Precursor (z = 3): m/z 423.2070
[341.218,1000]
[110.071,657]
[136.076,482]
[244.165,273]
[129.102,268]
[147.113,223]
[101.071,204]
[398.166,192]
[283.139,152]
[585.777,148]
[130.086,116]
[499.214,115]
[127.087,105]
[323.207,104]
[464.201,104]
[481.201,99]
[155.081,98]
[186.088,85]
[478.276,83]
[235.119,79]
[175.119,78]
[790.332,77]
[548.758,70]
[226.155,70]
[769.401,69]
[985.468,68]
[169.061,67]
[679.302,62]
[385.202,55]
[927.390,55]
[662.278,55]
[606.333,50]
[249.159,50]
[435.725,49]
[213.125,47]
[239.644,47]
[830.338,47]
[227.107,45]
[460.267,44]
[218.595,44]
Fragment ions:
  147.113 y1 +K
  244.165 y2 +P
  341.218 y3 +P
  478.276 y4 +H
  239.644 y4(2+)
  606.333 y5 +Q
  769.401 y6 +Y
  385.202 y6(2+)
  435.725 y7(2+) +T
  985.468 y8 +D
  585.777 y10(2+) +GQ
  155.081 b2 +PG
  283.139 b3 +Q
  398.166 b4 +D
  499.214 b5 +T
  662.278 b6 +Y
  790.332 b7 +Q
  927.390 b8 +H
  464.201 b8(2+)
  129.102 y1-18
  130.086 y1-17
  226.155 y2-18
  323.207 y3-18
  460.267 y4-18
  548.758 y9-17(2+)
  481.201 b5-18
  127.087 a2
  186.088 int. GQ
  235.119 int. HP
  101.071 imm(Q)
  110.071 imm(H)
  136.076 imm(Y)
Sequence: PGQDTYQHPPK (confidence 0.99)
Modifications: none
Chemical formula: C56H82N16O18
Monoisotopic mass: 1266.5993 Da
Intensity explained: 92%
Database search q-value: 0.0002
Measured neutral mass: 1266.599 Da
Order taken from the database: none

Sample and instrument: The sample was obtained from Bos taurus. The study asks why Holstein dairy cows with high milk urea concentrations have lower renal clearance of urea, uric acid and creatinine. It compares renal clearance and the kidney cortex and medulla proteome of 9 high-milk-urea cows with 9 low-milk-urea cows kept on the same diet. The sample: strain: German Holstein; material: kidney cortex and medulla; medium: total mixed ration, 15% crude protein. Enzymatic digestion was performed using trypsin. The mass spectrometer was Q Exactive HF.